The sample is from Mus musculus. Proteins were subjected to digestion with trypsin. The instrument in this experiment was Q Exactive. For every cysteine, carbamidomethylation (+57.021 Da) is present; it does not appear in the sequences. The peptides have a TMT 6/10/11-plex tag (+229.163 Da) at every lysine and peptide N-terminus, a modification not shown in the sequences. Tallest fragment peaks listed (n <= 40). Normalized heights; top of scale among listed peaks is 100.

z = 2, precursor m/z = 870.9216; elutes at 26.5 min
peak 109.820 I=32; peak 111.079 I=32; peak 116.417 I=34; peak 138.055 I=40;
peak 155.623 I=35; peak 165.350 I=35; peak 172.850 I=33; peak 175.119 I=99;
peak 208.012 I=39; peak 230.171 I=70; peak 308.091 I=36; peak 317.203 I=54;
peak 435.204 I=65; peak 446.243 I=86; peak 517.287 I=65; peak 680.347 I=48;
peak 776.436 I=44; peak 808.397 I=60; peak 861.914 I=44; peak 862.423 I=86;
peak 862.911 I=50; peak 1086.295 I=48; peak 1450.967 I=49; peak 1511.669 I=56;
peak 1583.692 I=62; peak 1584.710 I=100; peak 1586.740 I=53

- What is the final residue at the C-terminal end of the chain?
  It is arginine (R).

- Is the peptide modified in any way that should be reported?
  No reportable modification.

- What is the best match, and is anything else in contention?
  SEAYQQQIEMER, 99%

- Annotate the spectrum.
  [(175.119, "y1"), (862.423, "parent-17^2"), (446.243, "b2"), (230.171, "cleaved tag"), (435.204, "y3"), (517.287, "b3"), (808.397, "b5"), (317.203, "b1"), (680.347, "b4"), (861.914, "parent-18^2")]